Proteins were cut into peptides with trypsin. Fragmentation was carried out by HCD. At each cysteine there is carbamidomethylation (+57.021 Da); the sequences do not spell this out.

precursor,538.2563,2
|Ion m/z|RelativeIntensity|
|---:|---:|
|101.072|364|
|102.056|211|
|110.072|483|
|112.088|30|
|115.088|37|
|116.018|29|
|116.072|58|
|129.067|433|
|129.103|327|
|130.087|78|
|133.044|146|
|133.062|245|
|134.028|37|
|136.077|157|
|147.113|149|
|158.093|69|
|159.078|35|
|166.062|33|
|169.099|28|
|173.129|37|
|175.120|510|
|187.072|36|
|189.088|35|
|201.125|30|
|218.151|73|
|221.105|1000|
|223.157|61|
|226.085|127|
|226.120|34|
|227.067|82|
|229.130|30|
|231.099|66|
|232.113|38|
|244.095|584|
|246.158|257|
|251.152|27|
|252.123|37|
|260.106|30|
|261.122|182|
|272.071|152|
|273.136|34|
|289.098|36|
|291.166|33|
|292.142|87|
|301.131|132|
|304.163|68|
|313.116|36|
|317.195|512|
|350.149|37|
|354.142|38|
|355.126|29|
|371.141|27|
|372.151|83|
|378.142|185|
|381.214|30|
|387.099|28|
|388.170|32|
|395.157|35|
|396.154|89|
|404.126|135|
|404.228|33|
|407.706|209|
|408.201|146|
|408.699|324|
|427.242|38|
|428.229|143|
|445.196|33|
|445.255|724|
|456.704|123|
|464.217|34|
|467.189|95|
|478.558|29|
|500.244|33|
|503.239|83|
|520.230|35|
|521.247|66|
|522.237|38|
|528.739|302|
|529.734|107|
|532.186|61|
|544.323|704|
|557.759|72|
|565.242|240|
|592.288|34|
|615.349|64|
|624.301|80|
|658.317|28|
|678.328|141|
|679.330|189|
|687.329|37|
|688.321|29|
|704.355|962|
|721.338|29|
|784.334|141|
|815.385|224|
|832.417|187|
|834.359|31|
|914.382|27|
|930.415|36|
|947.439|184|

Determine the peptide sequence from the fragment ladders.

The precursor ion at m/z 538.2563 carries charge 2+, so its neutral mass is 1074.498 Da.

Beginning at water plus a proton (19.018), read the y ions from the C-terminus:
y1 175.120: +156.102 = R
y2 246.158: +71.038 = A
y3 317.195: +71.037 = A
y4 445.255: +128.060 = Q
y5 544.323: +99.068 = V
y6 704.355: +160.032 = C(+57.02)
y7 832.417: +128.062 = Q
y8 947.439: +115.022 = possibly D
Remainder from the last y ion to MH+: 128.07 = a gap that fits Q, or A + G (order open)

b ions in order from the N-terminus, measured from a proton (1.007):
b 129.067: +128.060 = a gap that fits Q, or A + G (order open)
b 244.095: +115.028 = possibly D
b 372.151: +128.056 = Q
b 532.186: +160.035 = C(+57.02)

Result: <128.060><115.028>QCVQAAR, incomplete where a mass is shown.

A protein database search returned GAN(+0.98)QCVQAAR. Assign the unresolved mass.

GA accounts for the 128.060 gap (calc. 128.059).
N(+0.98) accounts for the 115.028 gap (calc. 115.027).
Calculated mass 1074.488 Da; observed 1074.498 Da.

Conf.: near certain, 99%
Labelled peaks:
| m/z | ion |
|---|---|
| 101.07 | a2 |
| 112.09 | R-17 immonium |
| 129.07 | b2 |
| 133.04 | C(cam) immonium |
| 158.09 | y1-17 |
| 159.08 | int AN(+0.98)-28 |
| 175.12 | y1 |
| 187.07 | int AN(+0.98) |
| 226.09 | b3-18 |
| 227.07 | b3-17 |
| 229.13 | y2-17 |
| 232.11 | int CV-28 |
| 244.10 | b3 |
| 246.16 | y2 |
| 260.11 | int CV |
| 289.10 | int QC |
| 317.20 | y3 |
| 354.14 | b4-18 |
| 355.13 | b4-17 |
| 372.15 | b4 |
| 388.17 | int QCV |
| 404.13 | int N(+0.98)QC |
| 408.20 | y7-17^2 |
| 427.24 | y4-18 |
| 428.23 | y4-17 |
| 445.26 | y4 |
| 532.19 | b5 |
| 544.32 | y5 |
| 687.33 | y6-17 |
| 704.36 | y6 |
| 815.39 | y7-17 |
| 832.42 | y7 |
| 930.42 | y8-17 |
| 947.44 | y8 |